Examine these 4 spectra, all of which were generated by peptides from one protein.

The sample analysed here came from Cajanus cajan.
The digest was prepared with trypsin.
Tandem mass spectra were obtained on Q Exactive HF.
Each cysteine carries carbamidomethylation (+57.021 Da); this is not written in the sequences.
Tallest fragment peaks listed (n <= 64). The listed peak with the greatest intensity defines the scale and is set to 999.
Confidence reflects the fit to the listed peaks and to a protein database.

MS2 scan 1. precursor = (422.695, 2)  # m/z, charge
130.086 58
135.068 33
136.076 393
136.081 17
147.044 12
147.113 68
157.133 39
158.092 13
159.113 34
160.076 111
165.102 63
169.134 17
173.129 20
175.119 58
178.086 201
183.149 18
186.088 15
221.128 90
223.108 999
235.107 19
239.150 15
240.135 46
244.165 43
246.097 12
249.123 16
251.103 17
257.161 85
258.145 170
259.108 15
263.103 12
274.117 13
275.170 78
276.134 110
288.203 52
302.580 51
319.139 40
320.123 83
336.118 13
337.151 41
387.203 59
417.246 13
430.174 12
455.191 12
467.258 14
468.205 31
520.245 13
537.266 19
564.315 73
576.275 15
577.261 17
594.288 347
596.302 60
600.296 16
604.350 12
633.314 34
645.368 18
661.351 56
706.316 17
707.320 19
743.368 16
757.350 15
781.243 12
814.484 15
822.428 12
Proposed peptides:
1. SYGDFQK (98%)
Peak annotations: 223.108 (a2) | 136.076 (Imm-Y) | 594.288 (y5) | 258.145 (y2-NH3) | 276.134 (internal FQ) | 257.161 (y2-H2O) | 320.123 (internal GDF) | 275.170 (y2) | 147.113 (y1) | 130.086 (y1-NH3) | 235.107 (internal DF-CO) | 537.266 (y4) | 577.261 (y5-NH3) | 251.103 (b2) | 576.275 (y5-H2O) | 757.350 (y6) | 336.118 (internal YGD) | 520.245 (y4-NH3) | 263.103 (internal DF)

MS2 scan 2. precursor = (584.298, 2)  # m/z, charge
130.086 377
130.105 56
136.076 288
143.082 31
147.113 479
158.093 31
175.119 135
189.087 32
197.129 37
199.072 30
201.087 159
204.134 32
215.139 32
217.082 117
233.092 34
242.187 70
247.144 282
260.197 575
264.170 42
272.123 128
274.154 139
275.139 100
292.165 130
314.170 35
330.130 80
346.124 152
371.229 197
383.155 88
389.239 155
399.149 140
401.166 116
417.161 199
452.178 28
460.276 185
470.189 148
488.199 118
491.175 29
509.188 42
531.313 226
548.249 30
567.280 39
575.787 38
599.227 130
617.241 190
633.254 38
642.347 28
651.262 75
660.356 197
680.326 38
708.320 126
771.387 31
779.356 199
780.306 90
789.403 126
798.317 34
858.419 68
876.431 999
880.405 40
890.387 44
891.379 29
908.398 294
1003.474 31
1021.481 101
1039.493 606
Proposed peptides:
1. KYSEEAAELK (99%)
Peak annotations: 876.431 (y8) | 1039.493 (y9) | 260.197 (y2) | 147.113 (y1) | 130.086 (y1-NH3) | 908.398 (b8) | 136.076 (Imm-Y) | 531.313 (y5) | 779.356 (b7) | 417.161 (internal SEEA) | 660.356 (y6) | 371.229 (y3-H2O) | 460.276 (y4) | 201.087 (internal EA) | 389.239 (y3) | 346.124 (internal SEE) | 274.154 (b2-H2O) | 292.165 (b2) | 272.123 (internal EAA) | 708.320 (b6) | 789.403 (y7) | 217.082 (internal SE) | 401.166 (internal EEAA) | 1021.481 (b9) | 275.139 (b2-NH3) | 330.130 (internal EEA) | 242.187 (y2-H2O) | 858.419 (y8-H2O) | 890.387 (b8-H2O) | 264.170 (a2) | 509.188 (internal YSEE) | 880.405 (a8) | 575.787 (p-NH3++) | 680.326 (a6) | 314.170 (internal AEL) | 189.087 (internal SE-CO) | 771.387 (y7-H2O) | 1003.474 (b9-H2O) | 143.082 (internal AA) | 199.072 (internal SE-H2O) | 891.379 (b8-NH3) | 642.347 (y6-H2O)

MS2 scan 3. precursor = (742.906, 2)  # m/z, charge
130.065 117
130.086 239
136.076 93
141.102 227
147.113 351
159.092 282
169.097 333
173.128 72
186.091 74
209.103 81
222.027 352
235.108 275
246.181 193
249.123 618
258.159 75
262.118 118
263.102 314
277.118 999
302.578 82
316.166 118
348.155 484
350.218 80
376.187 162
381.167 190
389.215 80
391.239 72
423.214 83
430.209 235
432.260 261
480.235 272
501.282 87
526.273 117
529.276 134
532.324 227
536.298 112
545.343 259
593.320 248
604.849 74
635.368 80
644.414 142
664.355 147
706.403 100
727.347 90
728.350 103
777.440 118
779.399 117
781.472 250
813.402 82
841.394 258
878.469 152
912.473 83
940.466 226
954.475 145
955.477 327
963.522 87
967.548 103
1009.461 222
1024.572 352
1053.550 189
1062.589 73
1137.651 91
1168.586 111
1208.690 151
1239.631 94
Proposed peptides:
1. FEALGWHVIWVK (99%)
Peak annotations: 277.118 (b2) | 249.123 (a2) | 348.155 (b3) | 1024.572 (y8) | 147.113 (y1) | 159.092 (Imm-W) | 480.235 (internal GWHV) | 432.260 (y3) | 545.343 (y4) | 841.394 (b7) | 781.472 (y6) | 130.086 (y1-NH3) | 940.466 (b8) | 246.181 (y2) | 381.167 (internal GWH) | 1053.550 (b9) | 1208.690 (y10) | 644.414 (y5) | 536.298 (internal WHVI) | 967.548 (y7) | 1239.631 (b10) | 1137.651 (y9) | 912.473 (a8) | 423.214 (internal WHV) | 813.402 (a7) | 350.218 (internal HVI) | 604.849 (y10++) | 391.239 (y6++)

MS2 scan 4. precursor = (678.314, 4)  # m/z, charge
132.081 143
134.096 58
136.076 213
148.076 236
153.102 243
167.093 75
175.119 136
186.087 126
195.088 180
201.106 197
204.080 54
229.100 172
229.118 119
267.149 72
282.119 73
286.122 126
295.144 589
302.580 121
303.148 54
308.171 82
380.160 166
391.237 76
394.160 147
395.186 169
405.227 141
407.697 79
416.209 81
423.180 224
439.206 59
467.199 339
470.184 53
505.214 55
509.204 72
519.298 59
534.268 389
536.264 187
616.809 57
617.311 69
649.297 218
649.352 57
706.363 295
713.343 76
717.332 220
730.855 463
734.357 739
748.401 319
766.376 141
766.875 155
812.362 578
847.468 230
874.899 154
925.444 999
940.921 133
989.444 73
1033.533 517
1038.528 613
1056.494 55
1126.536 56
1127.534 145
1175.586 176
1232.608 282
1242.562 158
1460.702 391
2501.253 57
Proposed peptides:
1. ANSGHPGLPMGCAPMGHILYDEVMR (99%)
Peak annotations: 925.444 (y7) | 734.357 (b8) | 1038.528 (y8) | 812.362 (y6) | 730.855 (y12++) | 1460.702 (y12) | 534.268 (y4) | 467.199 (b5) | 706.363 (a8) | 1232.608 (y10) | 423.180 (internal PMGH) | 717.332 (b8-NH3) | 649.297 (y5) | 136.076 (Imm-Y) | 201.106 (internal PM-CO) | 536.264 (internal PMGHI) | 195.088 (internal GH) | 1175.586 (y9) | 229.100 (internal PM) | 766.875 (y13++ 13C) | 874.899 (y15++) | 405.227 (y3) | 766.376 (y13++) | 175.119 (y1) | 186.087 (b2) | 286.122 (internal PMG) | 229.118 (internal EV) | 308.171 (internal GHI) | 416.209 (b9++) | 407.697 (b9-NH3++) | 167.093 (internal GH-CO) | 282.119 (internal SGH) | 617.311 (y10++ 13C) | 439.206 (a5) | 649.352 (internal PMGHIL) | 616.809 (y10++)

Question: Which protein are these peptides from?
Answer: transketolase (KK1_031309, A0A151RWZ7).

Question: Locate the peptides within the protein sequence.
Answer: ANSGHPGLPMGCAPMGHILYDEVMR (103-127), FEALGWHVIWVK (287-298), KYSEEAAELK (401-410), SYGDFQK (472-478).

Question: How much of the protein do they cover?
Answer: They cover 7% of the protein, 54 of its 745 residues.